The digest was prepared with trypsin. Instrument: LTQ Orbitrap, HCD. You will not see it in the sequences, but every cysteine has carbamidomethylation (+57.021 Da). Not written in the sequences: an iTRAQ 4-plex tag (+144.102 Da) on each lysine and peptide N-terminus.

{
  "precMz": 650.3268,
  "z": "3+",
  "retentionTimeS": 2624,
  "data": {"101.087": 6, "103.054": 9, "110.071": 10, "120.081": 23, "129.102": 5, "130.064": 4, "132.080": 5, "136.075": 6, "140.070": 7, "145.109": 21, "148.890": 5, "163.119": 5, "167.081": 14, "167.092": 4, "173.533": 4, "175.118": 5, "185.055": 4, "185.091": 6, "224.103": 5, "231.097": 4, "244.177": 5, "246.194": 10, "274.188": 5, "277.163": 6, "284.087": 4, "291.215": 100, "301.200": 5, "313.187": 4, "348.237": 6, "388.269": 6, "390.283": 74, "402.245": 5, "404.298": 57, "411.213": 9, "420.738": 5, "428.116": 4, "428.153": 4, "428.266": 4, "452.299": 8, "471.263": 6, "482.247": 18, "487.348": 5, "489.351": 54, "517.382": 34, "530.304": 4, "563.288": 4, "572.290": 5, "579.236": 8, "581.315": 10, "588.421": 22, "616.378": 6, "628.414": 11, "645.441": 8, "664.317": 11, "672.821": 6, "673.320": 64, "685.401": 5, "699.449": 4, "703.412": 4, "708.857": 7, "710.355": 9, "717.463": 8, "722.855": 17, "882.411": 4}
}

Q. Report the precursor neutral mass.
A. The calculation (m/z − 1.00728) × 3 returns 1947.959 Da.

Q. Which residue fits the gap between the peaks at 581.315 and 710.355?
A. Difference 129.040, in line with glutamate (E) (residue mass 129.043).

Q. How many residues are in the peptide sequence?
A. The peptide is 14 residues long.

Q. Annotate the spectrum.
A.
ion	m/z
y1	291.215
y2	404.298
y3	517.382
y4	645.441
b2	411.213
b3	482.247
b4	581.315
b5	710.355
b7	882.411
b9^2	579.236
y1-17	274.188
y4-17	628.414
immonium H	110.071
immonium F	120.081
intact tag	145.109

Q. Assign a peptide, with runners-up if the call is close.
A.
- EHAVEGDCDFQLLK: 0.99

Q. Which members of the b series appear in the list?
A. b2, b3, b4, b5, b7 and b9.

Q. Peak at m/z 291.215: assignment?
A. m/z 291.215 is labelled y1, which refers to the last residue (K), charge 1+.

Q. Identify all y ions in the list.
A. y1, y2, y3 and y4.

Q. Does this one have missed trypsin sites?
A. The peptide contains none.